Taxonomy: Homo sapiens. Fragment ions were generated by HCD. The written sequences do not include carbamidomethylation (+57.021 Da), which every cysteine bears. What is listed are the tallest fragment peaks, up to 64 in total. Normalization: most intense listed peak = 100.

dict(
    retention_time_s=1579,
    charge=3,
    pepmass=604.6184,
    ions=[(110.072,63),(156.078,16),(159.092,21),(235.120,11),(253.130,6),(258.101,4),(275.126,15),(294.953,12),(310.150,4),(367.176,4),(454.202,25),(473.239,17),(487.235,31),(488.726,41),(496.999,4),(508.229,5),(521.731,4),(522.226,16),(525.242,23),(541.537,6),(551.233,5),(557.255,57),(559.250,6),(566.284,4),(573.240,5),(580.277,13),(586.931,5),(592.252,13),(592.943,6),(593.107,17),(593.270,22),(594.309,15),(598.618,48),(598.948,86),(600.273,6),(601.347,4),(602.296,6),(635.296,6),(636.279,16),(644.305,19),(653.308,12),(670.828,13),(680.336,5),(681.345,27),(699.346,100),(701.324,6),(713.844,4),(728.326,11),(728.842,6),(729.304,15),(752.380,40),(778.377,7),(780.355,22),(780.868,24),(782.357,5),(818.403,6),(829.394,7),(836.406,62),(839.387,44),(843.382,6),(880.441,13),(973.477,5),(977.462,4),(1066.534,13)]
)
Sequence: ARQEVDHHWQASGGPH (very strong)
Molecular formula: C77H110N28O24; Protein: MAP kinase-activated protein kinase 3 (MAPKAPK3, Q16644); Observed mass: 1810.833 Da; Residues whose order the peaks leave open: A1-D6
Ions assigned:
y1	156.08
y2	253.13
y3	310.15
y4	367.18
y5	454.20
y6	525.24
y7	653.31
y8	839.39
y9^2	488.73
y10^2	557.26
b6	699.35
b7	836.41
b8	973.48
b8^2	487.24
b9^2	580.28
b10^2	644.31
b14^2	780.36
y2-18	235.12
y7-18	635.30
y7-17	636.28
b6-18	681.35
b7-18	818.40
b11-18^2	670.83
parent-18^3	598.62
parent-17^3	598.95
HH internal	275.13
imm(H)	110.07
imm(W)	159.09